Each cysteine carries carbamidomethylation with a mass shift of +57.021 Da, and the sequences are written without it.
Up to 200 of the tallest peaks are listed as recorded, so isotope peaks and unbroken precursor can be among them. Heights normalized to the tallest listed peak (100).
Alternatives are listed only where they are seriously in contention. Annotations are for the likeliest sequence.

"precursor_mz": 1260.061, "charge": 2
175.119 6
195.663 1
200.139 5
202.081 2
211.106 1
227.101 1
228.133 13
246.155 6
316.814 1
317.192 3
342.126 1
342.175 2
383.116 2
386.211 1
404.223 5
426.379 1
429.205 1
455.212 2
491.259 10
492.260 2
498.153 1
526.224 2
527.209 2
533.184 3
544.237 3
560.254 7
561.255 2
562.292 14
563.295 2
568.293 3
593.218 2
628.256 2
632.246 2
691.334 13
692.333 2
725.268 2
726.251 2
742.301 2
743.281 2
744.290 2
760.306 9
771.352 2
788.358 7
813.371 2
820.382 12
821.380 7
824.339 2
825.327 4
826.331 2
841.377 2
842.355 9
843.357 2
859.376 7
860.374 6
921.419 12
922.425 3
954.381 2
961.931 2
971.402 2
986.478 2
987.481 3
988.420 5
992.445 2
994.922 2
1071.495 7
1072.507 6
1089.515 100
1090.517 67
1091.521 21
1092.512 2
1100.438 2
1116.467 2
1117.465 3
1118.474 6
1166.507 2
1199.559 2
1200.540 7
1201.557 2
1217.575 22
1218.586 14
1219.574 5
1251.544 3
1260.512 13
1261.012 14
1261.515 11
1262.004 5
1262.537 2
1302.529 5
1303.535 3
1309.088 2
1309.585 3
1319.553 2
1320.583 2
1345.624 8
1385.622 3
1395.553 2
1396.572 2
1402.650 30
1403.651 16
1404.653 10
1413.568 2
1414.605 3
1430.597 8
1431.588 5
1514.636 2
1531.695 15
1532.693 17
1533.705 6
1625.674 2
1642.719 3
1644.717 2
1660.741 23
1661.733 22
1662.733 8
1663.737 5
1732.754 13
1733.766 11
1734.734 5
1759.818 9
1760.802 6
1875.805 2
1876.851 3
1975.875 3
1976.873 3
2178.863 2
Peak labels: 175.119 = y1, 246.155 = y2, 317.192 = y3, 404.223 = y4, 491.259 = y5, 562.292 = y6, 691.334 = y7, 820.382 = y8, 921.419 = y9, 992.445 = y10, 1089.515 = y11, 1217.575 = y12, 1345.624 = y13, 1402.650 = y14, 1531.695 = y15, 1660.741 = y16, 1759.818 = y17, 1975.875 = y19, 228.133 = b2, 342.175 = b3, 429.205 = b4, 544.237 = b5, 760.306 = b7, 859.376 = b8, 988.420 = b9, 1117.465 = b10, 1302.529 = b12, 1430.597 = b13, 386.211 = y4-H2O, 1071.495 = y11-H2O, 1199.559 = y12-H2O, 1200.540 = y12-NH3, 1385.622 = y14-NH3, 1642.719 = y16-H2O, 211.106 = b2-NH3, 526.224 = b5-H2O, 527.209 = b5-NH3, 628.256 = b6-NH3, 742.301 = b7-H2O, 743.281 = b7-NH3, 841.377 = b8-H2O, 842.355 = b8-NH3, 971.402 = b9-NH3, 1100.438 = b10-NH3, 1413.568 = b13-NH3, 200.139 = a2, 1251.544 = p-NH3++, 202.081 = internal NS, 492.260 = y5 iso1, 563.295 = y6 iso1, 692.333 = y7 iso1, 744.290 = b7-NH3 iso1, 821.380 = y8 iso1, 843.357 = b8-NH3 iso1, 860.374 = b8 iso1, 922.425 = y9 iso1, 1072.507 = y11-H2O iso1, 1090.517 = y11 iso1, 1091.521 = y11 iso2, 1218.586 = y12 iso1, 1303.535 = b12 iso1, 1403.651 = y14 iso1, 1404.653 = y14 iso2, 1431.588 = b13 iso1, 1532.693 = y15 iso1, 1533.705 = y15 iso2, 1661.733 = y16 iso1, 1662.733 = y16 iso2, 1663.737 = y16 iso3, 1976.873 = y19 iso1
Candidate sequences:
1. NLNSDTDVEEGQQPATEEASSAAR [near certain]
Molecular formula: C99H159N31O46; Calculated mass: 2518.1055 Da; Intensity explained: 77%; Bonds covered: 21 of 23; Species: Homo sapiens; Residues whose order the peaks leave open: N1-L2, T6-D7

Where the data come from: Biological source: Homo sapiens. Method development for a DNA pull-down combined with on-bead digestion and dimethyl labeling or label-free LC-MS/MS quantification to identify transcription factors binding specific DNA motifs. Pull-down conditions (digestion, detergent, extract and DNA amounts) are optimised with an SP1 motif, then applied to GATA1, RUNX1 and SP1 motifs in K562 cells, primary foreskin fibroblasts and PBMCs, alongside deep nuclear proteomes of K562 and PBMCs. Method used for fragmentation: HCD.